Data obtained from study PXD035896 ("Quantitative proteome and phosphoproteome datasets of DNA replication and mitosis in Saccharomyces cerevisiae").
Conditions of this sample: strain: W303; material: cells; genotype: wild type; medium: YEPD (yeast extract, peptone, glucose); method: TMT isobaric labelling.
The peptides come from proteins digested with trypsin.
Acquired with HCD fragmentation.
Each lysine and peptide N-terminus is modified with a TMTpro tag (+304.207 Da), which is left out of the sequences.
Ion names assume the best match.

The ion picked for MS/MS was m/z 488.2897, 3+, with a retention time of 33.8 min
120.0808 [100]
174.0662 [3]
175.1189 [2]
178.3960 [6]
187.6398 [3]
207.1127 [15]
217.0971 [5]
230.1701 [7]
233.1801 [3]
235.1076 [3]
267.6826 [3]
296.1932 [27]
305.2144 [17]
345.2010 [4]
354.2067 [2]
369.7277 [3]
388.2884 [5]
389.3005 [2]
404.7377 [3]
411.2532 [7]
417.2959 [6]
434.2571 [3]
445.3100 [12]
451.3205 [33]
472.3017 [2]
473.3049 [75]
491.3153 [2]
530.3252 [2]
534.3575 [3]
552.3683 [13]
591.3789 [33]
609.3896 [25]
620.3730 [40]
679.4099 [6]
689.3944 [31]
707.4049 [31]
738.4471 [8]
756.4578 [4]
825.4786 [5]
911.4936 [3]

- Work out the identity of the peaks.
  451.32 -> y(1)+; 552.37 -> y(2)+; 609.39 -> y(3)+; 756.46 -> y(4)+; 473.30 -> b(2)+; 620.37 -> b(3)+; 707.40 -> b(4)+; 911.49 -> b(6)+; 534.36 -> y(2)-H2O+; 267.68 -> y(2)-H2O++; 591.38 -> y(3)-H2O+; 296.19 -> y(3)-H2O++; 738.45 -> y(4)-H2O+; 369.73 -> y(4)-H2O++; 825.48 -> y(5)-H2O+; 689.39 -> b(4)-H2O+; 445.31 -> a(2)+; 679.41 -> a(4)+; 207.11 -> internal-FS-CO; 217.10 -> internal-FS-H2O; 235.11 -> internal-FS; 120.08 -> immonium F; 305.21 -> tag ion

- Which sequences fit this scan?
  PAFSFGTK (confident)